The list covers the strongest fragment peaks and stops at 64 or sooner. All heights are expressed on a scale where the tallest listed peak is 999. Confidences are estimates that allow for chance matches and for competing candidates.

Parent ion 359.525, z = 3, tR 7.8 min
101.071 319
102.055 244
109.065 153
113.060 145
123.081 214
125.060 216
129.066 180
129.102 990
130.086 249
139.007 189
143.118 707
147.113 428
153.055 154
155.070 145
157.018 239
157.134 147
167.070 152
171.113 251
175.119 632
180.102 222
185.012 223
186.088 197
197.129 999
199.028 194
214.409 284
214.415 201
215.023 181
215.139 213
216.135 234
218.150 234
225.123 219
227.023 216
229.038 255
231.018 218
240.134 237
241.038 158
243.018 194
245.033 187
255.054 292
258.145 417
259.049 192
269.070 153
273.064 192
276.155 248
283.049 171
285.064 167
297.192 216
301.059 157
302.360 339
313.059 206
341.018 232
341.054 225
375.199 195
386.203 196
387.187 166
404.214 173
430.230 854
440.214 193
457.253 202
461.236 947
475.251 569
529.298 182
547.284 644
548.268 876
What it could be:
1. SKVDVSGQEK (prob. 0.99)
Calculated mass: 1075.5510 Da
Matched intensity: 35%
Bond coverage: 7 of 9
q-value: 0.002
Neutral mass: 1075.553 Da
Ion assignments:
101.071 319 immonium Q
102.055 244 immonium E
109.065 153 unknown
113.060 145 unknown
123.081 214 unknown
125.060 216 unknown
129.066 180 unknown
129.102 990 y1-H2O
130.086 249 y1-NH3
139.007 189 unknown
143.118 707 unknown
147.113 428 y1
153.055 154 unknown
155.070 145 unknown
157.018 239 unknown
157.134 147 unknown
167.070 152 unknown
171.113 251 unknown
175.119 632 unknown
180.102 222 unknown
185.012 223 unknown
186.088 197 unknown
197.129 999 unknown
199.028 194 unknown
214.409 284 unknown
214.415 201 unknown
215.023 181 unknown
215.139 213 unknown
216.135 234 b2
218.150 234 unknown
225.123 219 unknown
227.023 216 unknown
229.038 255 unknown
231.018 218 unknown
240.134 237 unknown
241.038 158 unknown
243.018 194 unknown
245.033 187 unknown
255.054 292 unknown
258.145 417 y2-H2O
259.049 192 unknown
269.070 153 unknown
273.064 192 unknown
276.155 248 y2
283.049 171 unknown
285.064 167 unknown
297.192 216 b3-H2O
301.059 157 unknown
302.360 339 unknown
313.059 206 unknown
341.018 232 unknown
341.054 225 unknown
375.199 195 unknown
386.203 196 y3-H2O
387.187 166 y3-NH3
404.214 173 y3
430.230 854 b4
440.214 193 unknown
457.253 202 unknown
461.236 947 y4
475.251 569 unknown
529.298 182 b5
547.284 644 unknown
548.268 876 y5

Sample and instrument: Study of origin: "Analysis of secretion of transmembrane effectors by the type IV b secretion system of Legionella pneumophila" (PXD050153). The biological source of the sample is Legionella pneumophila. The digesting enzyme was trypsin. Mass spectrometer Q Exactive, fragmentation HCD.